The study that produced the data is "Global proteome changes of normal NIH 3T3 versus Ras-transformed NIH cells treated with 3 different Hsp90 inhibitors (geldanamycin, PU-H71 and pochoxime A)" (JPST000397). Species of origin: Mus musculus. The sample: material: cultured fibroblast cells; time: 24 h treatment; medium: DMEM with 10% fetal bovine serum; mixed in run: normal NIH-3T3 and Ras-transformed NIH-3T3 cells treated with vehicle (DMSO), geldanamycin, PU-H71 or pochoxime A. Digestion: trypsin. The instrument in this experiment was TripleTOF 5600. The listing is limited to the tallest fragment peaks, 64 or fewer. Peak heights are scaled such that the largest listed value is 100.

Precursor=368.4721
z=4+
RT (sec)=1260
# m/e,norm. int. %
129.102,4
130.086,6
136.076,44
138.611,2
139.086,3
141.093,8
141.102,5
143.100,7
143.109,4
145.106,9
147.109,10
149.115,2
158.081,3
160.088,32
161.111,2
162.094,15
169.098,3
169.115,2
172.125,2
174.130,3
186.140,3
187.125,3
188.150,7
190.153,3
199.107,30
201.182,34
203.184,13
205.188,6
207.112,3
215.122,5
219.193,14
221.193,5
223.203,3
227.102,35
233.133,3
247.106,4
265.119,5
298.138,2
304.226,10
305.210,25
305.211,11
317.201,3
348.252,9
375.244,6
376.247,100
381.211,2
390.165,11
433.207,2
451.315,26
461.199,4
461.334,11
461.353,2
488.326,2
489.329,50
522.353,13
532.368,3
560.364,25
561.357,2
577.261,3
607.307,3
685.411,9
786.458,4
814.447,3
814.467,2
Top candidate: (itraq8)-ALAPEYAK(itraq8)
Conf.: 99%
PTMs: an iTRAQ 8-plex tag on the N-terminus and an iTRAQ 8-plex tag on K8; Molecular formula: C54[13C]14H111N15[15N]2O18; Monoisotopic mass: 1469.8703 Da; Mass error: -7.5 ppm; Matched intensity: 60%; Cleavages seen: 7 of 7; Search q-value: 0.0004; Organism: Mus musculus; Observed mass: 1469.859 Da; Residues the ladder does not order: none
Annotated peaks: imm(Y) 136.076 | int AP-28 141.102 | int AP 169.098 | int PE-28 199.107 | int PE 227.102 | int APE 298.138 | tag ion 305.210 | a1 348.252 | b1 376.247 | int PEY 390.165 | y1 451.315 | int APEY 461.199 | a2 461.334 | b2 489.329 | y2 522.353 | a3 532.368 | b3 560.364 | y3 685.411 | b5 786.458 | y4 814.447